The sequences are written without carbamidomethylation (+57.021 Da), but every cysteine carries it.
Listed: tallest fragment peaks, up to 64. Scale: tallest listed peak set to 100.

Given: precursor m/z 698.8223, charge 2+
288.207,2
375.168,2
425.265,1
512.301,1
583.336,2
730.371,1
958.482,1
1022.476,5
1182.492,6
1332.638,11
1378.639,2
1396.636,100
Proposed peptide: K[hydroxyisobutyryl]CYEM[Oxidation]ASHLR
How sure: probable, 90%
Modified residues: hydroxyisobutyrylation on K1 and oxidation on M5; Theoretical neutral mass: 1395.6275 Da; Mass error: +1.8 ppm; Bond coverage: 7 of 9; Protein: Profilin-1 (Pfn1, P62962)
Annotation:
ion	m/z
y2	288.207
b2	375.168
y3	425.265
y4	512.301
y5	583.336
y6	730.371
y8-CH4SO	958.482
y8	1022.476
y9	1182.492
prec	1396.636

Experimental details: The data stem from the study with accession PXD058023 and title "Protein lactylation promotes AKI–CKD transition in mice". The specimen is from Mus musculus. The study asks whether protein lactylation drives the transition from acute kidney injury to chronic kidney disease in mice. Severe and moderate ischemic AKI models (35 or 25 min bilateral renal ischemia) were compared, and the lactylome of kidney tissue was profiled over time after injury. Proteins were proteolysed with trypsin. Tandem mass spectra were obtained on timsTOF Pro. Peaks come from MaxQuant's processed lists, in which most multiply charged fragments are given as 1+.